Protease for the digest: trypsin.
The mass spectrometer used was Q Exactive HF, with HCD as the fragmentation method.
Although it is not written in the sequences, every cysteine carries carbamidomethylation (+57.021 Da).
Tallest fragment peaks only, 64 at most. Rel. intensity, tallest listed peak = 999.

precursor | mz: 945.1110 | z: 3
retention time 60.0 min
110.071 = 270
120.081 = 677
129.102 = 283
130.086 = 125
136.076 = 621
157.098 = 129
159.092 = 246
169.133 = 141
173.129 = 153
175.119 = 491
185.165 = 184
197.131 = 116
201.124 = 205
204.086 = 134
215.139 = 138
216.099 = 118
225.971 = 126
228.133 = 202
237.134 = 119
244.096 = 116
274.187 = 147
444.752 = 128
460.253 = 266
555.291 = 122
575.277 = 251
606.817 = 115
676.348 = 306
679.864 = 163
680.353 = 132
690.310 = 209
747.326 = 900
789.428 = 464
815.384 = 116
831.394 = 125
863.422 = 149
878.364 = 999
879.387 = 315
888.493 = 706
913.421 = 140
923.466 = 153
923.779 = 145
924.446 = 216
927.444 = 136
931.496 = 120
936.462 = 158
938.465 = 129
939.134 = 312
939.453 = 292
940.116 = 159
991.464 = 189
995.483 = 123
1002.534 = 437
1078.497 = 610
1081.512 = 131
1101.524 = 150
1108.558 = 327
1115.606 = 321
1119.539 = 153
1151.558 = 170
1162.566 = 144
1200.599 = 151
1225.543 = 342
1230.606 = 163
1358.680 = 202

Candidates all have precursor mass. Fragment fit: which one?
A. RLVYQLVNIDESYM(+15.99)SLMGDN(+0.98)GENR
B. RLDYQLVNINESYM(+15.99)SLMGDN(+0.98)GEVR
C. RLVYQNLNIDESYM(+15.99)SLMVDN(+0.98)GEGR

Answer: B

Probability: 99%
Peak labels: 878.36 is y8, 747.33 is y7, 888.49 is b7, 136.08 is Y immonium, 1078.50 is y10, 175.12 is y1, 789.43 is b6, 1002.53 is b8, 1225.54 is y11, 1115.61 is b9, 676.35 is b5, 460.25 is y4, 575.28 is y5, 690.31 is y6, 201.12 is SL internal, 1358.68 is b11, 228.13 is NI internal, 991.46 is y9, 679.86 is b11++, 173.13 is SL-CO internal, 274.19 is y2, 923.78 is precursor-CH4SO+++, 913.42 is b15-NH3++, 444.75 is b7++, 606.82 is b10-NH3++